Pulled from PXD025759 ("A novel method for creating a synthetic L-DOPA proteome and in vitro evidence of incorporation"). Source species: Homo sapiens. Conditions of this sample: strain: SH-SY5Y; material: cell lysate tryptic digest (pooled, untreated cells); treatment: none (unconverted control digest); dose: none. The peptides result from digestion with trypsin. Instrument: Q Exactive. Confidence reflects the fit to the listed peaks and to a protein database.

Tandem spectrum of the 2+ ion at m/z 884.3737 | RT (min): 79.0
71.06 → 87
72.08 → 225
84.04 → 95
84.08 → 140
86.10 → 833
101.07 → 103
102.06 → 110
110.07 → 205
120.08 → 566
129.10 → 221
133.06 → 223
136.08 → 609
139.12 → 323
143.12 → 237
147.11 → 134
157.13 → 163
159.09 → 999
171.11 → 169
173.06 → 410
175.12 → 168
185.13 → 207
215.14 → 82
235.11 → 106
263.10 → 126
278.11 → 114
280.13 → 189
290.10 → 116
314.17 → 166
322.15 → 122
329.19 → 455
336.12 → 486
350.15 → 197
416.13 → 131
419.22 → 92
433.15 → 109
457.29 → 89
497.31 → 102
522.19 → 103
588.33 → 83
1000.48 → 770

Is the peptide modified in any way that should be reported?
Yes, this peptide carries carbamylation on the N-terminus.

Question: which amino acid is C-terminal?
It is arginine (R).

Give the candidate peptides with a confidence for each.
(carb)-EYWMDPEGEMKPGR - 90%

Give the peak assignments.
imm. W	159.09
y9	1000.48
imm. Y	136.08
b2	336.12
y3	329.19
b1	173.06
int. YW	350.15
y1	175.12
imm. K-NH3	84.08
int. YW-CO	322.15
imm. E	102.06
int. WMD	433.15
b3	522.19
imm. E-H2O	84.04
y4	457.29
y5	588.33

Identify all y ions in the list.
y1, y3, y4, y5 and y9.

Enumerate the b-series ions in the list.
b1, b2 and b3.

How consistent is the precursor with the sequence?
With a calculated m/z of 884.3769, the error comes to -3.6 ppm.

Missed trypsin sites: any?
Missed cleavages: none.